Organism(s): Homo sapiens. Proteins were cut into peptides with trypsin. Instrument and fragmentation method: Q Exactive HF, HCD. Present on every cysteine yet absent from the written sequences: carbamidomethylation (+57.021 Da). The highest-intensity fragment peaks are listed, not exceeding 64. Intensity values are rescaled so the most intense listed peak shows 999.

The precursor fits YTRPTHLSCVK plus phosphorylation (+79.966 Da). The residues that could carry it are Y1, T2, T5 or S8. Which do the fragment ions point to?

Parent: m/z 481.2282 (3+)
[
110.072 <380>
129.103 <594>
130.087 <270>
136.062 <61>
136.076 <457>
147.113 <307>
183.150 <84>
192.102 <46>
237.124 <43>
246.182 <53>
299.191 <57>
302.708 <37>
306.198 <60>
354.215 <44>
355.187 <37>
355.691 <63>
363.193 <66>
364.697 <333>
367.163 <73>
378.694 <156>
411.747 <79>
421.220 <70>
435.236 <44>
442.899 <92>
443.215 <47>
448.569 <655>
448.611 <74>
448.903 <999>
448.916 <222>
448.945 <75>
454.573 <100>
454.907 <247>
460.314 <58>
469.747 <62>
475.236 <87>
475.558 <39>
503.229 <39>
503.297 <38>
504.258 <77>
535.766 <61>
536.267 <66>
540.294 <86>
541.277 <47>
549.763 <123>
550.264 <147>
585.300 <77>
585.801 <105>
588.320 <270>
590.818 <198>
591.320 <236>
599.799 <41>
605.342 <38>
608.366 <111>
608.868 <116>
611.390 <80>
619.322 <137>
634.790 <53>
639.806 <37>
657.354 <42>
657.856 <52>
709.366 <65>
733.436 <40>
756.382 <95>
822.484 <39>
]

A modification at S8 accounts for b6++ at 378.694, b5 at 619.322 and b6 at 756.382, whereas one at T5 does not. Compatible with b6++ at 378.694, b5 at 619.322 and b6 at 756.382: S8. Not compatible: T2. The ion evidence from b6++ at 378.694, b5 at 619.322 and b6 at 756.382 matches a modified S8 and not a modification on Y1. Modified at S8: YTRPTHLS[Phospho]CVK.

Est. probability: 0.99
What each peak is: parent-H3PO4+++ M+1 448.903, parent-H3PO4+++ 448.569, y1-H2O 129.103, Imm-Y 136.076, Imm-H 110.072, y1 147.113, y1-NH3 130.087, y5-H3PO4 588.320, y10-H3PO4++ M+1 591.320, y10-H3PO4++ 590.818, b6++ 378.694, b9-H3PO4++ M+1 550.264, b5 619.322, b9-H3PO4++ 549.763, b6 756.382, y4-H3PO4 475.236, y9-H3PO4++ 540.294, b3 421.220, y6-H3PO4++ 363.193, b8-H3PO4++ 469.747, y2 246.182, b7++ 435.236, a2 237.124, parent-NH3+++ 475.558, y10++ 639.806